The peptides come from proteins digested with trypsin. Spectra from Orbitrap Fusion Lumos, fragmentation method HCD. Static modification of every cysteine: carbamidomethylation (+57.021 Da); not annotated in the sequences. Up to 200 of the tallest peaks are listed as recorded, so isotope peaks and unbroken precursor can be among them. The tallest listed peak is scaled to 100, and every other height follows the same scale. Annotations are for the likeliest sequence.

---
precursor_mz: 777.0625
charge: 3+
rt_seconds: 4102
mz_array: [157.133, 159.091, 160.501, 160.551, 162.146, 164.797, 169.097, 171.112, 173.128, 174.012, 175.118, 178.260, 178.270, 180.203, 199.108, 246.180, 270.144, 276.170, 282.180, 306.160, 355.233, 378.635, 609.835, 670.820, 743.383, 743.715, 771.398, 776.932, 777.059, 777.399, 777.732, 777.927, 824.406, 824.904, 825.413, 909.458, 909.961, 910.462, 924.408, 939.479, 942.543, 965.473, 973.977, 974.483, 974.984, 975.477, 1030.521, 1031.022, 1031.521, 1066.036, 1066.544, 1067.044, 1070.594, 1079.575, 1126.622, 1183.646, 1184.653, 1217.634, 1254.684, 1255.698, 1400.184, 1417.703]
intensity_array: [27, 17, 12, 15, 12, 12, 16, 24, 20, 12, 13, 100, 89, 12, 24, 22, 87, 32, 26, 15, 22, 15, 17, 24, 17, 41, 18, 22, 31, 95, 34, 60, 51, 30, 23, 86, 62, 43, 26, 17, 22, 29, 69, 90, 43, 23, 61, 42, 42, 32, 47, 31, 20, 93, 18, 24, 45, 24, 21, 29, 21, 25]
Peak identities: 1217.634: y10, 1417.703: y12 +AE, 824.406: y14++ +TE, 909.458: y16++ +GL, 973.977: y17++ +E, 1030.521: y18++ +I, 1066.036: y19++ +A, 743.383: y20+++ +P, 199.108: b2 +TP, 270.144: b3 +A, 965.473: y17-NH3++, 171.112: a2, 777.059: precursor+++, 282.180: PAI internal, 743.715: y20+++ 13C, 824.904: y14++ 13C, 825.413: y14++ 13C2, 909.961: y16++ 13C, 910.462: y16++ 13C2, 974.483: y17++ 13C, 974.984: y17++ 13C2, 975.477: y17++ 13C3, 1031.022: y18++ 13C, 1031.521: y18++ 13C2, 1066.544: y19++ 13C, 1067.044: y19++ 13C2
Assignment: TPAIEGLTEAEEEELRAELTK 0.90
Mass error: -1.7 ppm | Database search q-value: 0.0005 | Source protein: TPD52 like 2 (TPD52L2, A0A8I5NU52) | Location: 133-153 | Precursor neutral mass: 2328.166 Da | Stretches of unproven order: G6-L7, T8-E9, A10-E11, E12-K21